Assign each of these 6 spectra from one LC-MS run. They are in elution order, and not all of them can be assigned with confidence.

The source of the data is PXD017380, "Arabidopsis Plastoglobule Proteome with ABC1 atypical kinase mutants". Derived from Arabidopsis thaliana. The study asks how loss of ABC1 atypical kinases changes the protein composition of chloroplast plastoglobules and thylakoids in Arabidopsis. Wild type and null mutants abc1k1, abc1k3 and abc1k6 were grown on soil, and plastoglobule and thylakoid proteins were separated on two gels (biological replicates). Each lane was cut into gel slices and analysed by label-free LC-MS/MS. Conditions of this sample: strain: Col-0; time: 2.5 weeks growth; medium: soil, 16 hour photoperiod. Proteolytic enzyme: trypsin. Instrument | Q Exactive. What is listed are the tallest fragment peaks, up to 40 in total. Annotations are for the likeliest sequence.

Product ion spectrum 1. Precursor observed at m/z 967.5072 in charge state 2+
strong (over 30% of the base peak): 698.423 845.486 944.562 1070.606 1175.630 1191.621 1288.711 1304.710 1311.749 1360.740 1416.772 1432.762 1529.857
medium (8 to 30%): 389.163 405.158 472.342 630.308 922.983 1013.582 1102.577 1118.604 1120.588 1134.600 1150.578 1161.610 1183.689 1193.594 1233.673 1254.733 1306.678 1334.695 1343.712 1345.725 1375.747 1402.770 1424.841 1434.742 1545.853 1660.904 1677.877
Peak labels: 698.423 (y6), 845.486 (y7), 944.562 (y8), 1191.621 (y10), 1304.710 (y11), 1375.747 (y12), 1432.762 (y13), 1545.853 (y14), 389.163 (b3), 630.308 (b6)
Suggested sequence: WAMLGALSC[+57.0215]VFPELLAR
Chance of being right: 0.75

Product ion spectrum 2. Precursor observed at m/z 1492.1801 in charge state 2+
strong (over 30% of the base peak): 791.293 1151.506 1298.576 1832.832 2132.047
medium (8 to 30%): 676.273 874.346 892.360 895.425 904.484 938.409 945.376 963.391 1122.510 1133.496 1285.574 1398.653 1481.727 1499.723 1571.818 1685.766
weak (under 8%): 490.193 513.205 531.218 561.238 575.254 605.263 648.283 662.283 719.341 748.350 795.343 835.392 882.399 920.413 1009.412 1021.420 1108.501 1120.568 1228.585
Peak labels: 719.341 (y7), 882.399 (y8), 1151.506 (y11), 1298.576 (y12), 938.409 (b9), 1122.510 (b11), 1285.574 (b12), 1398.653 (b13), 1499.723 (b14), 1685.766 (b16), 1832.832 (b17), 1133.496 (y11-H2O), 920.413 (b9-H2O), 490.193 (internal-PGDYG), 676.273 (internal-PGDYGW)
Suggested sequence: YLGPFSGESPSYLTGEFPGDYGWDTAGL
Chance of being right: 0.90

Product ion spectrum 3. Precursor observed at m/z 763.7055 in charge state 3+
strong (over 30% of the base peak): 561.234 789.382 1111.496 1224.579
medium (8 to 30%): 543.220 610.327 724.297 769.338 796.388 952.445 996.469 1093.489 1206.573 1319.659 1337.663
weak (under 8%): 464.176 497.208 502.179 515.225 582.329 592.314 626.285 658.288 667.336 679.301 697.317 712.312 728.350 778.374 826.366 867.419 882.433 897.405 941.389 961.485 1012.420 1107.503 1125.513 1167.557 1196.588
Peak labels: 789.382 (y8), 952.445 (y9), 610.327 (b7), 796.388 (b9), 867.419 (b10), 996.469 (b11), 1111.496 (b12), 1224.579 (b13), 1337.663 (b14), 592.314 (b7-H2O), 778.374 (b9-H2O), 1093.489 (b12-H2O), 1206.573 (b13-H2O), 1319.659 (b14-H2O), 582.329 (a7), 1196.588 (a13), 561.234 (internal-PGGSFD)
Suggested sequence: VAGDGPLGEAEDLLYPGGSFDPL
Chance of being right: 0.90

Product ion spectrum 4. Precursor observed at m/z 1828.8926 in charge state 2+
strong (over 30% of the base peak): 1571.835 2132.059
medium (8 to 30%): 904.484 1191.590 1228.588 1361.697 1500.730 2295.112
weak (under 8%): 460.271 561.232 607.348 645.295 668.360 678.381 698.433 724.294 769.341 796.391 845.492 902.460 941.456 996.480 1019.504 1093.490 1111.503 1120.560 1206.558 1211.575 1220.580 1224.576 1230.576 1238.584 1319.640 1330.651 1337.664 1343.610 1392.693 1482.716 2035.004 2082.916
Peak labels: 460.271 (y4), 607.348 (y5), 678.381 (y6), 904.484 (y8), 1019.504 (y9), 1120.560 (y10), 1191.590 (y11), 1361.697 (y13), 1571.835 (y15), 2035.004 (y20), 2132.059 (y21), 2295.112 (y22), 561.232 (internal-PGGSFD)
Suggested sequence: VPGNGPLGEAEDLLYPGGSFDPLGLATDPEAFAELK
Chance of being right: 0.90

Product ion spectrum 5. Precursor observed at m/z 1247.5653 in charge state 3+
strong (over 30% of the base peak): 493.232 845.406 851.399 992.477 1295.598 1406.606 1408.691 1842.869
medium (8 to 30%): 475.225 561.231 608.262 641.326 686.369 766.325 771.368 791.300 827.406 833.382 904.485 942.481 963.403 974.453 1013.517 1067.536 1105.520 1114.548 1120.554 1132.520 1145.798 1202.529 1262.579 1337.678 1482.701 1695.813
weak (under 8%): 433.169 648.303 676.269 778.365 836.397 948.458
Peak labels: 493.232 (y4), 608.262 (y5), 766.325 (y7), 851.399 (b8), 948.458 (b9), 1132.520 (b11), 1295.598 (b12), 1408.691 (b13), 1695.813 (b16), 1842.869 (b17), 475.225 (y4-H2O), 833.382 (b8-H2O), 1114.548 (b11-H2O)
Suggested sequence: YLGPFSGEPPSYLTGEFPGDYGWDTAGLSADPETF
Chance of being right: 0.90

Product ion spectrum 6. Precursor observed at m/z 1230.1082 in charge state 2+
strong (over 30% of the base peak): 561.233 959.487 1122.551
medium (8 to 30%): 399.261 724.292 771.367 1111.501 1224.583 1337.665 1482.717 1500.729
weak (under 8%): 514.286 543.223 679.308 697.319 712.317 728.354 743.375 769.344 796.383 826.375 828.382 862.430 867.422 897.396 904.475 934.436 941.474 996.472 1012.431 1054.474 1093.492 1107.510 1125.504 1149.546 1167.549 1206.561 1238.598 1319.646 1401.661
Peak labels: 399.261 (y4), 514.286 (y5), 862.430 (y9), 959.487 (y10), 1122.551 (y11), 796.383 (b9), 867.422 (b10), 996.472 (b11), 1111.501 (b12), 1224.583 (b13), 1337.665 (b14), 1500.729 (b15), 941.474 (y10-H2O), 1093.492 (b12-H2O), 1206.561 (b13-H2O), 1319.646 (b14-H2O), 1482.717 (b15-H2O), 561.233 (internal-PGGSFD)
Suggested sequence: VAGDGPLGEAEDLLYPGGSFDPLGL
Chance of being right: 0.90